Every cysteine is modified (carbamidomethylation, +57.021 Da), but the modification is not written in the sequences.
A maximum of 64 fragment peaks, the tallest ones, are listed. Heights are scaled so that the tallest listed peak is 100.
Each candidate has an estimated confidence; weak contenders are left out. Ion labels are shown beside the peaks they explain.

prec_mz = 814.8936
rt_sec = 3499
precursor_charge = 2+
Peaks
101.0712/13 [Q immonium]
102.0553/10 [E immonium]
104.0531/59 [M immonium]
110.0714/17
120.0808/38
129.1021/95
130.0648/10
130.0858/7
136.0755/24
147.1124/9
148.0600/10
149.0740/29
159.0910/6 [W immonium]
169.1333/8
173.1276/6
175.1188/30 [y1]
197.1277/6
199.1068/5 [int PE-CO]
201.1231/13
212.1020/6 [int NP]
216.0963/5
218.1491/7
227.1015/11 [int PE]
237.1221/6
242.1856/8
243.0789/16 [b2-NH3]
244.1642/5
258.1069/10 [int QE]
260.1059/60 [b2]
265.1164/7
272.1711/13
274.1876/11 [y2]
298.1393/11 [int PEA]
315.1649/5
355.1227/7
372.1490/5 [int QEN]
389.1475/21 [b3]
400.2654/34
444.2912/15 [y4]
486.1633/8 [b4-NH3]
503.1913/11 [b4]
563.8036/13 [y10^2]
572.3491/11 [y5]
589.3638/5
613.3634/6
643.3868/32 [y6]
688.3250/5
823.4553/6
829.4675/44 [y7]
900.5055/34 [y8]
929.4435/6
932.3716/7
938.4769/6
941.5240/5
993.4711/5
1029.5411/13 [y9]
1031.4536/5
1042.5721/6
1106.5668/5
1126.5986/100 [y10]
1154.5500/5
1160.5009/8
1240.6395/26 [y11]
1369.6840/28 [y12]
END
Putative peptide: MQENPEAWAQGIVR
Est. probability: 99%
Elemental formula: C70H109N21O22S
Mass error: -3.1 ppm
Bond coverage: 11 of 13
Protein: Cytosolic 5'-nucleotidase 1B (NT5C1B, Q96P26)
Organism: Homo sapiens
Measured neutral mass: 1627.773 Da
Residues whose order the peaks leave open: M1-Q2, G11-I12

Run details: Source species: Homo sapiens. Sample conditions: material: ejaculated spermatozoa. The peptides result from digestion with trypsin. Fragmentation was done with HCD.